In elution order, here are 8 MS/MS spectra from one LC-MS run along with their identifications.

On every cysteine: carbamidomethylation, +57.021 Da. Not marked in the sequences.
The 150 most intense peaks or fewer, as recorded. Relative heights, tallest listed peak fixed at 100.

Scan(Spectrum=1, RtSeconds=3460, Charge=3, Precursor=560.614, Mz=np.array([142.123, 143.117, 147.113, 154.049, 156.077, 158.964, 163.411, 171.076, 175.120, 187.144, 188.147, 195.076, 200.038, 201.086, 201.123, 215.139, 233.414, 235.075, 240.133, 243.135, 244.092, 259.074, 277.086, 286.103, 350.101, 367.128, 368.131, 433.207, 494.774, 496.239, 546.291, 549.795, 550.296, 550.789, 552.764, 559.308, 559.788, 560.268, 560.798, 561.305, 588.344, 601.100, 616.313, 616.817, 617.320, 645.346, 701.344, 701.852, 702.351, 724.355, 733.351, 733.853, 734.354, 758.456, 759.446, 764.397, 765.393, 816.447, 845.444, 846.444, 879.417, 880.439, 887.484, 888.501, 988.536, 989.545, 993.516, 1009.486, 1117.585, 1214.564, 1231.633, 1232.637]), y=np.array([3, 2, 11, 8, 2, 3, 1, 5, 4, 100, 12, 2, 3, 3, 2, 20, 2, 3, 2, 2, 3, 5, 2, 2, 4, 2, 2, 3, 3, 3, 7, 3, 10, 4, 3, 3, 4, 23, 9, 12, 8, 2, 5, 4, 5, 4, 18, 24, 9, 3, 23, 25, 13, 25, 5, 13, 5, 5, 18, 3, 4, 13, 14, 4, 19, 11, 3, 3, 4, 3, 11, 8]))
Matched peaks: 147.113 = y1 +K, 588.344 = y5, 758.456 = y7 +GL, 887.484 = y8 +E, 988.536 = y9 +T, 494.774 = y9^2, 1231.633 = y11 +DQ, 616.313 = y11^2, 733.351 = y13^2 +SM(ox), 215.139 = b2 +TI, 549.795 = y10-18^2, 550.296 = y10-17^2, 724.355 = y13-18^2, 187.144 = a2, 201.123 = int IS, 235.075 = int SM(ox), 244.092 = int DQ, 350.101 = int SM(ox)D, 188.147 = a2 isotope, 616.817 = y11^2 isotope, 617.320 = y11^2 2nd isotope, 733.853 = y13^2 isotope, 734.354 = y13^2 2nd isotope, 989.545 = y9 isotope, 1232.637 = y11 isotope
Candidate: TISM(ox)DQTEGLVRGEK (prob. 99%)
PTMs: oxidation on M4; Molecular formula: C68H118N20O27S; Protein match: ATP synthase subunit beta (atpD, Q6MGM7); Precursor neutral mass: 1678.820 Da

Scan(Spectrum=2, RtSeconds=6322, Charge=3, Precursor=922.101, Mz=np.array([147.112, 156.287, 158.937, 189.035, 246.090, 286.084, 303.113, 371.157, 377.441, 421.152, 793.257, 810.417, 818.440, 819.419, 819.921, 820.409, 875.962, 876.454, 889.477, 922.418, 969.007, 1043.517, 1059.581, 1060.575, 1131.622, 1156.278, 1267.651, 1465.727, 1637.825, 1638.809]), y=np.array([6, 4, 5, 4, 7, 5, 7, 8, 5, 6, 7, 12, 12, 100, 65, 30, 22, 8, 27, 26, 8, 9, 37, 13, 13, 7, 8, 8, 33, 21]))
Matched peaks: 818.440 = y7, 889.477 = y8 +A, 1059.581 = y10 +GI, 1637.825 = y16, 819.419 = y16^2, 875.962 = y17^2 +L, 969.007 = y18^2 +W, 246.090 = b2 +MN, 303.113 = b3 +G, 810.417 = y16-18^2, 286.084 = b3-17, 371.157 = int PGTD, 819.921 = y16^2 isotope, 1060.575 = y10 isotope
Candidate: MNGYNTM(ox)WLPGTDHAGIATQSVVER (prob. 90%)
PTMs: oxidation on M7; Molecular formula: C118H182N34O39S2; Protein match: Valine--tRNA ligase (valS, Q6MQK8); Precursor neutral mass: 2763.281 Da

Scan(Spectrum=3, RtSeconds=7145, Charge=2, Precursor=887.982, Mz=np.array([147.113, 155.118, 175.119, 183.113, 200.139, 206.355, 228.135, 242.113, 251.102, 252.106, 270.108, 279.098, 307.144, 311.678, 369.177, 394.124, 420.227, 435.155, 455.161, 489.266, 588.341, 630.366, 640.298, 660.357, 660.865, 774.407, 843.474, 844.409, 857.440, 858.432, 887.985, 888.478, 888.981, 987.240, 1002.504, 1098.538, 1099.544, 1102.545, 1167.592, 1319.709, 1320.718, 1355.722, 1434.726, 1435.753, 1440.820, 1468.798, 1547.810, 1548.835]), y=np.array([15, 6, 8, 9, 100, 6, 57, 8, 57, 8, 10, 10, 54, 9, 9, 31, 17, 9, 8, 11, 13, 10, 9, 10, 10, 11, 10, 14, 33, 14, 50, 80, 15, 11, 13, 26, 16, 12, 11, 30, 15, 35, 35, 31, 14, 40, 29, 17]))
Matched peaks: 147.113 = y1 +K, 307.144 = y2 +C, 420.227 = y3 +I, 630.366 = y5 +PI, 1319.709 = y11, 660.357 = y11^2, 1434.726 = y12 +D, 1547.810 = y13 +L, 774.407 = y13^2, 228.135 = b2 +NI, 1355.722 = b12, 1468.798 = b13 +I, 200.139 = a2, 1440.820 = a13, 1320.718 = y11 isotope
Candidate: NILDGTVFREPIICK (prob. 99%)
PTMs: only the fixed ones; Molecular formula: C79H131N21O23S; Precursor neutral mass: 1773.949 Da

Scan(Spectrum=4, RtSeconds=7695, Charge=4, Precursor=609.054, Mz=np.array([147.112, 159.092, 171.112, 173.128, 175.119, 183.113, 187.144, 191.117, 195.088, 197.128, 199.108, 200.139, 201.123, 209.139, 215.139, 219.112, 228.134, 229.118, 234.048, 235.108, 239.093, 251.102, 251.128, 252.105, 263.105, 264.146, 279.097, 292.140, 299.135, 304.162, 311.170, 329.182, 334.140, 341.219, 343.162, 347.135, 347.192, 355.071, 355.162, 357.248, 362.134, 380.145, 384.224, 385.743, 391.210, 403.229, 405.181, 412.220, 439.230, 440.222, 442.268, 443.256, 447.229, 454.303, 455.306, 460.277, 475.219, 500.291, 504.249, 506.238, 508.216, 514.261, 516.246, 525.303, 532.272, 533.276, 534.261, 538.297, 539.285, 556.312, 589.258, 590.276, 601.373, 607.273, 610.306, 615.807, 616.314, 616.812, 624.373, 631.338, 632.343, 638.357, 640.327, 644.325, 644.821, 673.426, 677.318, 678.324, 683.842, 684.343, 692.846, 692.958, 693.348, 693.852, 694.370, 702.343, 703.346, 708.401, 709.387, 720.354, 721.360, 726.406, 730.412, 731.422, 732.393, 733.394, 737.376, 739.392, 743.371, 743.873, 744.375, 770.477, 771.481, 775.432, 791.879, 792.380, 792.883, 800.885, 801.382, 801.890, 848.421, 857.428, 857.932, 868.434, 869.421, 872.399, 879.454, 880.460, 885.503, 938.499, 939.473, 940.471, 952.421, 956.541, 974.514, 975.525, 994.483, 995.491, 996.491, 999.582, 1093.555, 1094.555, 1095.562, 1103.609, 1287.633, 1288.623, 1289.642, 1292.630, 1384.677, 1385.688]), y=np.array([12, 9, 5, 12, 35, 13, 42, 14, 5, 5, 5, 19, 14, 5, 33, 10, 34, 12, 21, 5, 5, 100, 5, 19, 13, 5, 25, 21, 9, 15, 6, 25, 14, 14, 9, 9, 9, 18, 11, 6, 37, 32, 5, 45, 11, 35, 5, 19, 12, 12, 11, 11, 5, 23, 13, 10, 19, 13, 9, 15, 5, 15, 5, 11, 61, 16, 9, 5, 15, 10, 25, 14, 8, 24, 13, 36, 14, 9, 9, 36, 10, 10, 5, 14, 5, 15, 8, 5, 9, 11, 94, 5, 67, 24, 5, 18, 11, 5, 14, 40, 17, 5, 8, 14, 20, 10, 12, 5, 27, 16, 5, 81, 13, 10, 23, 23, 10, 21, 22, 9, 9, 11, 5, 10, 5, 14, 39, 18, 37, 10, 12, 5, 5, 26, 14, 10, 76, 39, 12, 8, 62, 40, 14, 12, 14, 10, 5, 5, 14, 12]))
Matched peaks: 175.119 = y1 +R, 304.162 = y2 +E, 403.229 = y3 +V, 532.272 = y4 +E, 631.338 = y5 +V, 732.393 = y6 +T, 879.454 = y7 +F, 994.483 = y8 +D, 1093.555 = y9 +V, 615.807 = y10^2 +H, 1287.633 = y11 +G, 644.325 = y11^2, 1384.677 = y12 +P, 692.846 = y12^2, 743.371 = y13^2 +T, 800.885 = y14^2 +D, 534.261 = y14^3, 857.428 = y15^2 +I, 279.097 = b2 +DY, 380.145 = b3 +T, 607.273 = b5 +IN, 720.354 = b6 +L, 514.261 = y4-18, 683.842 = y12-18^2, 791.879 = y14-18^2, 848.421 = y15-18^2, 362.134 = b3-18, 475.219 = b4-18, 589.258 = b5-18, 702.343 = b6-18, 251.102 = a2, 171.112 = int TP-28, 173.128 = int TV-28, 183.113 = int TV-18, 187.144 = int TI-28, 195.088 = int GH, 197.128 = int TI-18, 199.108 = int TP, 200.139 = int IN-28, 201.123 = int TV, 215.139 = int TI, 228.134 = int IN, 229.118 = int ID, 235.108 = int DF-28, 263.105 = int DF, 292.140 = int PGH, 311.170 = int TIN-18, 329.182 = int TIN, 341.219 = int INL, 391.210 = int PGHV, 442.268 = int TINL, 454.303 = int INLI, 506.238 = int PGHVD, 252.105 = a2 isotope, 455.306 = int INLI isotope, 533.276 = y4 isotope, 616.314 = y10^2 isotope, 616.812 = y10^2 2nd isotope, 632.343 = y5 isotope, 644.821 = y11^2 isotope, 684.343 = y12-18^2 isotope, 693.348 = y12^2 isotope, 693.852 = y12^2 2nd isotope, 703.346 = b6-18 isotope, 721.360 = b6 isotope, 733.394 = y6 isotope, 743.873 = y13^2 isotope, 744.375 = y13^2 2nd isotope, 792.380 = y14-18^2 isotope, 792.883 = y14-18^2 2nd isotope, 801.382 = y14^2 isotope, 801.890 = y14^2 2nd isotope, 857.932 = y15^2 isotope, 880.460 = y7 isotope, 995.491 = y8 isotope, 996.491 = y8 2nd isotope, 1094.555 = y9 isotope, 1095.562 = y9 2nd isotope, 1385.688 = y12 isotope
Candidate: DYTINLIDTPGHVDFTVEVER (prob. 99%)
PTMs: none; Molecular formula: C108H165N27O37; Protein match: Elongation factor G 2 (fusA2, Q6MP77); Precursor neutral mass: 2432.187 Da

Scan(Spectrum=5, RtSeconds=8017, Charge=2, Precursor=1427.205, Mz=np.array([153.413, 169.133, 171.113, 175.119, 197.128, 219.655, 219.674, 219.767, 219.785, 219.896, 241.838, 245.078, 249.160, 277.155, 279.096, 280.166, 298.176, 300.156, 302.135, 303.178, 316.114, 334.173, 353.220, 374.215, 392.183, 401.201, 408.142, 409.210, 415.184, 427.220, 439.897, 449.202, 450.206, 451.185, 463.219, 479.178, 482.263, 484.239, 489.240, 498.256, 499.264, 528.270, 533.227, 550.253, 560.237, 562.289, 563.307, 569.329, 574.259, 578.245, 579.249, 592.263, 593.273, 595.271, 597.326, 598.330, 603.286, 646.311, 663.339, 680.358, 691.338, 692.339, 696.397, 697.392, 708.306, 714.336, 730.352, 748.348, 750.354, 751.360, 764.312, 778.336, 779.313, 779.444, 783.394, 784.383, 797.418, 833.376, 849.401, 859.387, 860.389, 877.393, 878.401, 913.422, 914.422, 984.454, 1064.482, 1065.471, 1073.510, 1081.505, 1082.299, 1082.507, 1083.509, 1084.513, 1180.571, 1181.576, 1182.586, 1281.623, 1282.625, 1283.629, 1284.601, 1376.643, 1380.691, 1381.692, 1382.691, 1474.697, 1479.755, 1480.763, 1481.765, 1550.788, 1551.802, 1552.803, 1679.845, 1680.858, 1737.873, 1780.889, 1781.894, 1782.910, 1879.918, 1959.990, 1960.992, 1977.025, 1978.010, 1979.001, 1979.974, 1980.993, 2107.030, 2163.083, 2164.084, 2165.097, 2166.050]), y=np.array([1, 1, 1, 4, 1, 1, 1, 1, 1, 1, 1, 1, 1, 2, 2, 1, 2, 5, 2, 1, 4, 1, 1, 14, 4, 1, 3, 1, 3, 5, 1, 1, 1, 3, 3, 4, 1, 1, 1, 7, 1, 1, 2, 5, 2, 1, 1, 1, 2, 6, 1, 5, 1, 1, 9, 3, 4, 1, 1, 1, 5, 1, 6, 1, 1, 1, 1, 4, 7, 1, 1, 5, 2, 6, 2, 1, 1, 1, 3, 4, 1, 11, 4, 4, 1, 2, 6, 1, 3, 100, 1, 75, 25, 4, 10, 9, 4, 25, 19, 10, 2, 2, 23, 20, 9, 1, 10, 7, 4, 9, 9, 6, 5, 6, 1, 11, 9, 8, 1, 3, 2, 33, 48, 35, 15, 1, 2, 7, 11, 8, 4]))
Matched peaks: 175.119 = y1 +R, 303.178 = y2 +Q, 374.215 = y3 +A, 489.240 = y4 +D, 603.286 = y5 +N, 750.354 = y6 +F, 913.422 = y7 +Y, 984.454 = y8 +A, 1081.505 = y9 +P, 1180.571 = y10 +V, 1281.623 = y11 +T, 1380.691 = y12 +V, 1479.755 = y13 +V, 1550.788 = y14 +A, 1679.845 = y15 +E, 1780.889 = y16 +T, 1977.025 = y18 +PV, 2163.083 = y20 +GE, 171.113 = b2 +VA, 300.156 = b3 +E, 415.184 = b4 +D, 578.245 = b5 +Y, 691.338 = b6 +L, 748.348 = b7 +G, 877.393 = b8 +E, 1073.510 = b10 +PV, 1064.482 = y9-17, 1959.990 = y18-17, 560.237 = b5-18, 859.387 = b8-18, 550.253 = a5, 663.339 = a6, 849.401 = a8, 169.133 = int PV-28, 197.128 = int PV, 245.078 = int ED, 249.160 = int YL-28, 277.155 = int YL, 279.096 = int DY, 280.166 = int PVT-18, 298.176 = int PVT, 302.135 = int TEA, 316.114 = int AED, 392.183 = int DYL, 401.201 = int VTEA, 408.142 = int EDY, 427.220 = int EPVT, 449.202 = int DYLG, 463.219 = int YLGE, 479.178 = int AEDY, 498.256 = int PVTEA, 593.273 = int PAYFN, 597.326 = int PVTEAV, 450.206 = int DYLG isotope, 499.264 = int PVTEA isotope, 579.249 = b5 isotope, 598.330 = int PVTEAV isotope, 692.339 = b6 isotope, 751.360 = y6 isotope, 860.389 = b8-18 isotope, 878.401 = b8 isotope, 914.422 = y7 isotope, 1082.507 = y9 isotope, 1083.509 = y9 2nd isotope, 1084.513 = y9 3rd isotope, 1181.576 = y10 isotope, 1182.586 = y10 2nd isotope, 1282.625 = y11 isotope, 1283.629 = y11 2nd isotope, 1381.692 = y12 isotope, 1382.691 = y12 2nd isotope, 1480.763 = y13 isotope, 1481.765 = y13 2nd isotope, 1551.802 = y14 isotope, 1552.803 = y14 2nd isotope, 1680.858 = y15 isotope, 1781.894 = y16 isotope, 1782.910 = y16 2nd isotope, 1960.992 = y18-17 isotope, 2164.084 = y20 isotope, 2165.097 = y20 2nd isotope
Candidate: VAEDYLGEPVTEAVVTVPAYFNDAQR (prob. 99%)
PTMs: none; Molecular formula: C128H193N31O43; Protein match: Chaperone protein DnaK (dnaK, Q6MNF8); Precursor neutral mass: 2852.395 Da

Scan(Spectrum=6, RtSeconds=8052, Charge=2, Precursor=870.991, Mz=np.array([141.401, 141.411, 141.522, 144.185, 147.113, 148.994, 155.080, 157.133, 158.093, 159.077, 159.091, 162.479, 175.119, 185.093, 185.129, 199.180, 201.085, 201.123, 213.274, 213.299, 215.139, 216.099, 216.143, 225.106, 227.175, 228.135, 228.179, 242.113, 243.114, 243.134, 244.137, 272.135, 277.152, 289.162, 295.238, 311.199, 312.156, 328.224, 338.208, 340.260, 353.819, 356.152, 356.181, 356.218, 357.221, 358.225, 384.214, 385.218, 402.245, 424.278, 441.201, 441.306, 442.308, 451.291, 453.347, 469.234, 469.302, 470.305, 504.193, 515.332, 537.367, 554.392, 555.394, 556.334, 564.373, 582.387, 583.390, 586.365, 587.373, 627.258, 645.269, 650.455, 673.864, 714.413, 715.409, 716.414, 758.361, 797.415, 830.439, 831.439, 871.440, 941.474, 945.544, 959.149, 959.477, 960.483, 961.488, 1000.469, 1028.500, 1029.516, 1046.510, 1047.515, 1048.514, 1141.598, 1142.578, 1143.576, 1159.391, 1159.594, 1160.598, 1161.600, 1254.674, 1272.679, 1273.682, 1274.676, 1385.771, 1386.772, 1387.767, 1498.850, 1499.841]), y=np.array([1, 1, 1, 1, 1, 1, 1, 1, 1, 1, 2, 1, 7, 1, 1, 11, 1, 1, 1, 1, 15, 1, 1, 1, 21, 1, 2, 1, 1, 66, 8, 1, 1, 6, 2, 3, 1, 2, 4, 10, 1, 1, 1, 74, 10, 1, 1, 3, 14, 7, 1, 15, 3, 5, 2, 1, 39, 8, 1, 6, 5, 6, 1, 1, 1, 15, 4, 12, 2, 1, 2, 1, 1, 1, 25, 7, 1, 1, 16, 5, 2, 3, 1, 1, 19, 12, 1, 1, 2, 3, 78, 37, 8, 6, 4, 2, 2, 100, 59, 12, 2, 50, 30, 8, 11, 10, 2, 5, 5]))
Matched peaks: 175.119 = y1 +R, 289.162 = y2 +N, 402.245 = y3 +L, 515.332 = y4 +I, 586.365 = y5 +A, 715.409 = y6 +E, 830.439 = y7 +D, 959.477 = y8 +E, 1046.510 = y9 +S, 1159.594 = y10 +L, 1272.679 = y11 +I, 1385.771 = y12 +L, 1498.850 = y13 +L, 243.134 = b2 +LE, 356.218 = b3 +L, 469.302 = b4 +L, 582.387 = b5 +I, 158.093 = y1-17, 272.135 = y2-17, 385.218 = y3-17, 941.474 = y8-18, 1028.500 = y9-18, 1142.578 = y10-17, 1254.674 = y11-18, 338.208 = b3-18, 451.291 = b4-18, 564.373 = b5-18, 215.139 = a2, 328.224 = a3, 441.306 = a4, 554.392 = a5, 157.133 = int AI-28, 185.129 = int AI, 199.180 = int LL-28, 201.085 = int EA, 201.123 = int LS, 227.175 = int LL, 228.135 = int LN, 340.260 = int LLI, 216.143 = a2 isotope, 228.179 = int LL isotope, 244.137 = b2 isotope, 357.221 = b3 isotope, 358.225 = b3 2nd isotope, 442.308 = a4 isotope, 470.305 = b4 isotope, 555.394 = a5 isotope, 583.390 = b5 isotope, 587.373 = y5 isotope, 716.414 = y6 isotope, 831.439 = y7 isotope, 960.483 = y8 isotope, 961.488 = y8 2nd isotope, 1047.515 = y9 isotope, 1048.514 = y9 2nd isotope, 1143.576 = y10-17 isotope, 1160.598 = y10 isotope, 1161.600 = y10 2nd isotope, 1273.682 = y11 isotope, 1274.676 = y11 2nd isotope, 1386.772 = y12 isotope, 1387.767 = y12 2nd isotope, 1499.841 = y13 isotope
Candidate: LELLILSEDEAILNR (prob. 99%)
PTMs: none; Molecular formula: C77H133N19O26; Protein match: HD-GYP domain-containing protein (Bd1762, Q6MM79); Precursor neutral mass: 1739.967 Da

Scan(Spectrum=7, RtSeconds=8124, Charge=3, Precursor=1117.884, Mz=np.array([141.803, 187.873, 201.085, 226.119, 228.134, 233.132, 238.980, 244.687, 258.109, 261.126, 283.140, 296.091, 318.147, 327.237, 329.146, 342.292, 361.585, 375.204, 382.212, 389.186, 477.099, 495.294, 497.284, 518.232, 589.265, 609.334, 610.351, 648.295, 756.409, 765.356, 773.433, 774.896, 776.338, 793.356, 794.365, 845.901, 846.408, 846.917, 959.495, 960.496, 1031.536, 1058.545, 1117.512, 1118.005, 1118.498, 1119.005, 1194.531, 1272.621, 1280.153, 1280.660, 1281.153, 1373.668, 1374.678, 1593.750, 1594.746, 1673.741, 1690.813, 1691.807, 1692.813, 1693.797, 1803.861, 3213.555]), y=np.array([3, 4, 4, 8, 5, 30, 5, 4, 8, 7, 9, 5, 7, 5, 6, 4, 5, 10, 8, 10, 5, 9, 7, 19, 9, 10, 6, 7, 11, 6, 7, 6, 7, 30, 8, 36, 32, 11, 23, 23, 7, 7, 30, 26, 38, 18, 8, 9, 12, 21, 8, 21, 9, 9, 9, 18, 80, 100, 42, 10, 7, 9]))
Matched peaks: 497.284 = y4, 773.433 = y6 +YI, 959.495 = y8 +GE, 1373.668 = y12, 1593.750 = y14 +GY, 1690.813 = y15 +P, 845.901 = y15^2, 1280.153 = y23^2, 261.126 = b2 +M(ox)I, 389.186 = b3 +Q, 518.232 = b4 +E, 589.265 = b5 +A, 793.356 = b7 +GF, 756.409 = y6-17, 776.338 = b7-17, 1594.746 = b29-17^2, 233.132 = a2, 765.356 = a7, 201.085 = int EA, 226.119 = int PQ, 228.134 = int IN, 258.109 = int QE, 283.140 = int PQG, 318.147 = int PGY, 329.146 = int QEA, 375.204 = int INF, 382.212 = int PQGV, 495.294 = int PQGVI, 609.334 = int PQGVIN, 794.365 = b7 isotope, 846.408 = y15^2 isotope, 846.917 = y15^2 2nd isotope, 960.496 = y8 isotope, 1280.660 = y23^2 isotope, 1281.153 = y23^2 2nd isotope, 1374.678 = y12 isotope, 1691.807 = y15 isotope, 1692.813 = y15 2nd isotope
Candidate: M(ox)IQEAGFPQGVINFLPGYGEEVGEYIVNHK (prob. 90%)
PTMs: oxidation on M1; Molecular formula: C153H227N37O46S; Protein match: L-glutamate gamma-semialdehyde dehydrogenase (B9G79_12515, A0A1Z3NA48); Precursor neutral mass: 3350.630 Da

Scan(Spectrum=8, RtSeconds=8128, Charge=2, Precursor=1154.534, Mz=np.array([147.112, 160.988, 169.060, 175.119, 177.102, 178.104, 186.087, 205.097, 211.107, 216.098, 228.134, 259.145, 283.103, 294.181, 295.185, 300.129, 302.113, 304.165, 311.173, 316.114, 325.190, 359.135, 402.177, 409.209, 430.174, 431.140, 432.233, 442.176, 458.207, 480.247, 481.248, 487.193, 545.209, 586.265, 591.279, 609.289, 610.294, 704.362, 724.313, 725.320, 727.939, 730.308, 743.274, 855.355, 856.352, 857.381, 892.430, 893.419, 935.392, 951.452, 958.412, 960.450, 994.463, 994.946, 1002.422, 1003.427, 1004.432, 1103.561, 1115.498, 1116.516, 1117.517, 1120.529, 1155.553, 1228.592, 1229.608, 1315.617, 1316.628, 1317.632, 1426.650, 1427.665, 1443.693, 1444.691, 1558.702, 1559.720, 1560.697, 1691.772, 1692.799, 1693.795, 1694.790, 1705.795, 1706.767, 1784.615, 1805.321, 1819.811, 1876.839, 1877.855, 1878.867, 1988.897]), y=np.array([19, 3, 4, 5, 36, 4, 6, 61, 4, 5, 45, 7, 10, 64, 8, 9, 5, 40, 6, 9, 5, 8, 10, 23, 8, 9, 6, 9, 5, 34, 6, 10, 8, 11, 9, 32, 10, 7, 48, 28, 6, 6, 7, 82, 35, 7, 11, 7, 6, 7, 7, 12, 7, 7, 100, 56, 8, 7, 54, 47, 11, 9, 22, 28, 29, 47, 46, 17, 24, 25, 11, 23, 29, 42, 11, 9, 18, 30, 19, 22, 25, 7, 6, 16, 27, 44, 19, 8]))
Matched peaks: 147.112 = y1 +K, 294.181 = y2 +F, 409.209 = y3 +D, 480.247 = y4 +A, 609.289 = y5 +E, 724.313 = y6 +D, 855.355 = y7 +M, 1002.422 = y8 +F, 1115.498 = y9 +L, 1228.592 = y10 +L, 1315.617 = y11 +S, 1443.693 = y12 +Q, 1558.702 = y13 +D, 1705.795 = y14 +F, 1819.811 = y15 +N, 1876.839 = y16 +G, 205.097 = b2 +GF, 304.165 = b3 +V, 591.279 = y5-18, 1426.650 = y12-17, 586.265 = b6-17, 177.102 = a2, 186.087 = int QG, 216.098 = int QS, 228.134 = int VQ, 300.129 = int QGN, 316.114 = int DEA, 431.140 = int DEAD, 178.104 = a2 isotope, 295.185 = y2 isotope, 481.248 = y4 isotope, 610.294 = y5 isotope, 725.320 = y6 isotope, 856.352 = y7 isotope, 1003.427 = y8 isotope, 1004.432 = y8 2nd isotope, 1316.628 = y11 isotope, 1317.632 = y11 2nd isotope, 1427.665 = y12-17 isotope, 1877.855 = y16 isotope, 1878.867 = y16 2nd isotope
Candidate: GFVQGNFDQSLLFMDEADFK (prob. 99%)
PTMs: none; Molecular formula: C105H150N24O33S; Protein match: uroporphyrinogen decarboxylase (hemE, Q6MHT6); Precursor neutral mass: 2307.053 Da

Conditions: Sample conditions: organism: Bdellovibrio bacteriovorus; material: cells; extract: whole cell extract; method: Q Exactive, HCD, 120 min gradient. The proteins were cleaved with trypsin. Method used for fragmentation: HCD.